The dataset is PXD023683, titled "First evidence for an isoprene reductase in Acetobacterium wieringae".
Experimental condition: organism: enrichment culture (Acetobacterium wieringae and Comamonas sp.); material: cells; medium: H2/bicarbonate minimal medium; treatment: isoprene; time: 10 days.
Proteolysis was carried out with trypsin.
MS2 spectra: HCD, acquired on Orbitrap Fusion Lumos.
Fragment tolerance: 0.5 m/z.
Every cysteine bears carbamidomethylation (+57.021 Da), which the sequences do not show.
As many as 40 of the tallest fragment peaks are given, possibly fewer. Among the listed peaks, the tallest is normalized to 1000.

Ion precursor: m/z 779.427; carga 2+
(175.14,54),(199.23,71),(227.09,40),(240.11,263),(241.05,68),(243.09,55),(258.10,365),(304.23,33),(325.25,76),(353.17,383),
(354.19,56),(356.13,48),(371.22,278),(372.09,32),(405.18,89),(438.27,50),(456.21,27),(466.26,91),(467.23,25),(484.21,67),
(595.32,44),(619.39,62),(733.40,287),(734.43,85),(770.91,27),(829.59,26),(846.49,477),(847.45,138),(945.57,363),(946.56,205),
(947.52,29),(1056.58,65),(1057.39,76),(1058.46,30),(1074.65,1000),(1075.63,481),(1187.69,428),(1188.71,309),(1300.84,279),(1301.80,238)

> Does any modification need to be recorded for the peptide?
No modifications to list.

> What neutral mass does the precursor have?
A neutral mass of 1556.839 Da follows from (m/z − 1.00728) × 2.

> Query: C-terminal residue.
Arginine, R.

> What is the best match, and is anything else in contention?
EQLIEVLNTLTER
Confidence: almost certain
Lower-ranked matches: none

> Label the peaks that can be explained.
{"y9": 1074.65, "y9 isotope": 1075.63, "y7": 846.49, "y10": 1187.69, "b3-H2O": 353.17, "b2": 258.10, "y8": 945.57, "y10 isotope": 1188.71, "y6": 733.40, "y11": 1300.84, "b3": 371.22, "b2-H2O": 240.11, "y11 isotope": 1301.80, "y8 isotope": 946.56, "y7 isotope": 847.45, "b4-H2O": 466.26, "y3": 405.18, "y6 isotope": 734.43, "b4": 484.21, "y9-H2O": 1056.58, "y5": 619.39, "y1": 175.14, "b5-H2O": 595.32, "y2": 304.23, "b3 isotope": 372.09, "a4": 456.21, "y7-NH3": 829.59}

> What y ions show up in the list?
y1, y2, y3, y5, y6, y7, y8, y9, y10 and y11.

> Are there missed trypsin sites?
No missed cleavages.